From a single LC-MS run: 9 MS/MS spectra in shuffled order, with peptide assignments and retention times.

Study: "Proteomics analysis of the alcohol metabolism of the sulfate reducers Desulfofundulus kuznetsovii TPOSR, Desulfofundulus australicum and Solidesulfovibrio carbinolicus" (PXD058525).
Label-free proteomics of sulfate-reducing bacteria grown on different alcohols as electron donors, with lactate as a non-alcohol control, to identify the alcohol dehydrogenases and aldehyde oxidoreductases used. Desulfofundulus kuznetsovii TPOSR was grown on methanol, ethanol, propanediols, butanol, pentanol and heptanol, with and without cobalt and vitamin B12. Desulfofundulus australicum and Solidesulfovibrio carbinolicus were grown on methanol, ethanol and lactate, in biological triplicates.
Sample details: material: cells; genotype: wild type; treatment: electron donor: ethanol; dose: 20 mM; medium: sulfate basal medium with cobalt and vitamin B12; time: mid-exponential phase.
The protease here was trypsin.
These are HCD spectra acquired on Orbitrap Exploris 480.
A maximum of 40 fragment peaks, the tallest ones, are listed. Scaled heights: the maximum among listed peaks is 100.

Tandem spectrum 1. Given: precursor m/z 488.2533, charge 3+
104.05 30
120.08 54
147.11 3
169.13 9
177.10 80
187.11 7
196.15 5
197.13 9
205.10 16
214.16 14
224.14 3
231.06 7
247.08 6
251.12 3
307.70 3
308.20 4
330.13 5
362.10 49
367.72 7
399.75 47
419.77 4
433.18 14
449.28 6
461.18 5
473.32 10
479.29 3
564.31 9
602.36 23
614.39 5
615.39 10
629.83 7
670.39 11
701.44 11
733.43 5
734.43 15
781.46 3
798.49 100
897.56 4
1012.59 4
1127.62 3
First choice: GFMDDVPVEAVRK
Match confidence: secure, 99%
Next best: -
Explained peaks:
- y1, 147.11
- y4, 473.32
- y5, 602.36
- y6, 701.44
- y7, 798.49
- y7²⁺, 399.75
- y8, 897.56
- y8²⁺, 449.28
- y9, 1012.59
- y10, 1127.62
- y10²⁺, 564.31
- y11²⁺, 629.83
- b2, 205.10
- y7-NH3, 781.46
- a2, 177.10
- internal-VP-CO, 169.13
- internal-VP, 197.13
- internal-DD, 231.06
- internal-MD, 247.08
- internal-DDV, 330.13
- internal-MDD, 362.10
- internal-MDDV, 461.18
- imm M, 104.05
- imm F, 120.08
RT (min): 25.8

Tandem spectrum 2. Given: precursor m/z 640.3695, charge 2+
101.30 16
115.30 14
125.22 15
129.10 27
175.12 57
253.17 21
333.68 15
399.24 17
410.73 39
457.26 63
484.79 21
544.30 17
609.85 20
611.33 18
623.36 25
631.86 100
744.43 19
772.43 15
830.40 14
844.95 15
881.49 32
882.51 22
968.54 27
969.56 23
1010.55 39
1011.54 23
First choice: LREHANVLATR
Match confidence: secure, 99%
Next best: -
Explained peaks:
- y1, 175.12
- y7, 744.43
- y8, 881.49
- y9, 1010.55
- b3, 399.24
- b7²⁺, 410.73
- b2-NH3, 253.17
- b10-H2O²⁺, 544.30
- prec-NH3²⁺, 631.86
RT (min): 8.2

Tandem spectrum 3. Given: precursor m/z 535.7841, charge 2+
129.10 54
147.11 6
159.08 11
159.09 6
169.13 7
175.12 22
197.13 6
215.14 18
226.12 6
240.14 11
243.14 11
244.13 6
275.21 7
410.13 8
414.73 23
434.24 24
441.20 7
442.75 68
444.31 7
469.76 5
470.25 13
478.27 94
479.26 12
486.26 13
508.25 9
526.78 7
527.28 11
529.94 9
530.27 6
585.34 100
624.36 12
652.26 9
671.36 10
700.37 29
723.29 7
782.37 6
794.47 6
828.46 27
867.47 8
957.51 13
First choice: DAPVEDLRR
Match confidence: probable, 90%
Next best: -
Explained peaks:
- y1, 175.12
- y3, 444.31
- y7²⁺, 442.75
- y8²⁺, 478.27
- y5-NH3, 671.36
- y7-NH3, 867.47
- y7-NH3²⁺, 434.24
- y8-NH3²⁺, 469.76
- a2, 159.08
- prec-H2O²⁺, 526.78
- prec-NH3²⁺, 527.28
- internal-PVED, 441.20
RT (min): 11.8

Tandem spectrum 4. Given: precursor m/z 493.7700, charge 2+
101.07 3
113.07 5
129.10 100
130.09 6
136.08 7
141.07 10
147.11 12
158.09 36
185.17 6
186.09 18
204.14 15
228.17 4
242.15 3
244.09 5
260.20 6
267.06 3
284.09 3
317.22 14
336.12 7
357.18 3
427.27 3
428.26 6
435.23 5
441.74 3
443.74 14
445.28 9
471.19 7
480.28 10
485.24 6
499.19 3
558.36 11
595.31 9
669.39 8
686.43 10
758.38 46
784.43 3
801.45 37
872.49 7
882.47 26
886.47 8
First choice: NADQLQLGK
Match confidence: secure, 99%
Next best: -
Explained peaks:
- y1, 147.11
- y2, 204.14
- y3, 317.22
- y4, 445.28
- y5, 558.36
- y6, 686.43
- y7, 801.45
- y8, 872.49
- b2, 186.09
- y1-H2O, 129.10
- y1-NH3, 130.09
- y4-H2O, 427.27
- y4-NH3, 428.26
- y6-NH3, 669.39
- y7-NH3, 784.43
- b3-NH3, 284.09
- a2, 158.09
- internal-DQL, 357.18
- internal-DQLQ, 485.24
- imm Q, 101.07
RT (min): 14.0

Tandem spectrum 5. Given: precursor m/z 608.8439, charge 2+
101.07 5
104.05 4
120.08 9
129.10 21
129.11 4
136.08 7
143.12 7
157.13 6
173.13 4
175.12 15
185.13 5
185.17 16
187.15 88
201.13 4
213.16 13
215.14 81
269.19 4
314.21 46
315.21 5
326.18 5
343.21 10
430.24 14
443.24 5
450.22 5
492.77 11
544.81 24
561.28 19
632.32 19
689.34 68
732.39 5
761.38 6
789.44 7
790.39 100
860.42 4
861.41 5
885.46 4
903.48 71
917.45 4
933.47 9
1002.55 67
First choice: TIVLTGAMSPAR
Match confidence: secure, 99%
Next best: -
Explained peaks:
- y1, 175.12
- y3, 343.21
- y4, 430.24
- y5, 561.28
- y6, 632.32
- y7, 689.34
- y8, 790.39
- y9, 903.48
- y10, 1002.55
- b2, 215.14
- b3, 314.21
- y3-NH3, 326.18
- y9-H2O, 885.46
- y9-H2O²⁺, 443.24
- y10-H2O²⁺, 492.77
- a2, 187.15
- internal-IV-CO, 185.17
- internal-IV, 213.16
- imm M, 104.05
- imm R, 129.11
RT (min): 23.1

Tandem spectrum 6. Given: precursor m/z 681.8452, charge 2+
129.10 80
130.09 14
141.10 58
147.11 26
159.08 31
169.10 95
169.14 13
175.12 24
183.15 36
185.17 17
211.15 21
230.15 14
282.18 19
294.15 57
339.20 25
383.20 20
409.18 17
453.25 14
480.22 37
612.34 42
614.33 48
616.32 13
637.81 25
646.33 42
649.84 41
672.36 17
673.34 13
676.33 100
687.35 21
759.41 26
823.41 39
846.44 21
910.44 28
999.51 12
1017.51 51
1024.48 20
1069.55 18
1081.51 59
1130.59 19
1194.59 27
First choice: APLGNSFPVADM[Oxidation]K
Match confidence: secure, 99%
Next best: -
Explained peaks:
- y1, 147.11
- y2, 294.15
- y3, 409.18
- y4, 480.22
- y6, 676.33
- y7, 823.41
- y8, 910.44
- y9, 1024.48
- y10, 1081.51
- y11, 1194.59
- y12²⁺, 646.33
- b2, 169.10
- b3, 282.18
- b4, 339.20
- b5, 453.25
- b7, 687.35
- y1-H2O, 129.10
- y1-NH3, 130.09
- y2-CH4SO, 230.15
- y6-CH4SO, 612.34
- y7-CH4SO, 759.41
- y8-CH4SO, 846.44
- y11-CH4SO, 1130.59
- y12-CH4SO²⁺, 614.33
- y12-NH3²⁺, 637.81
- a2, 141.10
- prec-CH4SO²⁺, 649.84
- internal-PL-CO, 183.15
- internal-PL, 211.15
- internal-PVAD, 383.20
- internal-PLGNSF, 616.32
RT (min): 21.8

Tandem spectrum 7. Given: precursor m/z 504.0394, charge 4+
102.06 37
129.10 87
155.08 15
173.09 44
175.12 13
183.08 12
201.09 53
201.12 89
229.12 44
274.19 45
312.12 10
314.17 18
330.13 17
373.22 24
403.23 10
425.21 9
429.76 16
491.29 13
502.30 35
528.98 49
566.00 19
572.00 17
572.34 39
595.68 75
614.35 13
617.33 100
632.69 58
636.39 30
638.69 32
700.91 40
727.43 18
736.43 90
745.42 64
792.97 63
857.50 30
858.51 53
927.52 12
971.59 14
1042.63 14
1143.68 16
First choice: VEAELAEKTAILKDVEVR
Match confidence: secure, 99%
Next best: -
Explained peaks:
- y1, 175.12
- y2, 274.19
- y3, 403.23
- y4, 502.30
- y5, 617.33
- y6, 745.42
- y6²⁺, 373.22
- y7, 858.51
- y7²⁺, 429.76
- y8, 971.59
- y9, 1042.63
- y10, 1143.68
- y10²⁺, 572.34
- y11²⁺, 636.39
- y12²⁺, 700.91
- y13²⁺, 736.43
- y13³⁺, 491.29
- y14²⁺, 792.97
- y14³⁺, 528.98
- y15²⁺, 857.50
- y15³⁺, 572.00
- y16³⁺, 595.68
- y17³⁺, 638.69
- b2, 229.12
- y13-H2O²⁺, 727.43
- a2, 201.12
- internal-TA-H2O, 155.08
- internal-TA, 173.09
- internal-EA-H2O, 183.08
- internal-EA, 201.09
- internal-EAE-H2O, 312.12
- internal-AEL, 314.17
- internal-EAE, 330.13
- imm E, 102.06
RT (min): 25.8

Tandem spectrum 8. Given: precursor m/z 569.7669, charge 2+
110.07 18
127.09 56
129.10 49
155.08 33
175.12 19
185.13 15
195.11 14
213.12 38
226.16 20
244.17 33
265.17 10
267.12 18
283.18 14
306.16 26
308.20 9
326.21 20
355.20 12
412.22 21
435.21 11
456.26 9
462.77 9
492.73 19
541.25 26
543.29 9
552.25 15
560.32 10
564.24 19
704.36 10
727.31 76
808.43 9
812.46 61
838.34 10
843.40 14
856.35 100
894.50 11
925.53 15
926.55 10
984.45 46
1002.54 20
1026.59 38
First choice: GPKEYEEMR
Match confidence: secure, 99%
Next best: -
Explained peaks:
- y1, 175.12
- y2, 306.16
- y3, 435.21
- y4, 564.24
- y5, 727.31
- y6, 856.35
- y7, 984.45
- y7²⁺, 492.73
- y8²⁺, 541.25
- b2, 155.08
- b3, 283.18
- b4, 412.22
- y6-H2O, 838.34
- b3-H2O, 265.17
- a2, 127.09
- internal-PK, 226.16
- internal-PKE, 355.20
RT (min): 9.7

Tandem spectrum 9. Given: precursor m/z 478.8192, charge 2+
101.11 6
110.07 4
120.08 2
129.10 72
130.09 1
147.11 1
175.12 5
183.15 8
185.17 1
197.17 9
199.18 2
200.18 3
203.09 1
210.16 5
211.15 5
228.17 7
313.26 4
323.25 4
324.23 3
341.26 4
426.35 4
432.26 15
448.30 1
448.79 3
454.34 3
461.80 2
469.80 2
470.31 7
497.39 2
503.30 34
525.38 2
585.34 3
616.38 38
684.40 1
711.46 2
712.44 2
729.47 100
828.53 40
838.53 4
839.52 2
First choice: KVLLAGLSR
Match confidence: secure, 99%
Next best: -
Explained peaks:
- y1, 175.12
- y4, 432.26
- y5, 503.30
- y6, 616.38
- y7, 729.47
- y8, 828.53
- b2, 228.17
- b3, 341.26
- b4, 454.34
- b5, 525.38
- y7-H2O, 711.46
- y7-NH3, 712.44
- b2-H2O, 210.16
- b2-NH3, 211.15
- b3-H2O, 323.25
- b3-NH3, 324.23
- a1, 101.11
- a2, 200.18
- a3, 313.26
- a4, 426.35
- a5, 497.39
- prec-NH3²⁺, 470.31
RT (min): 17.0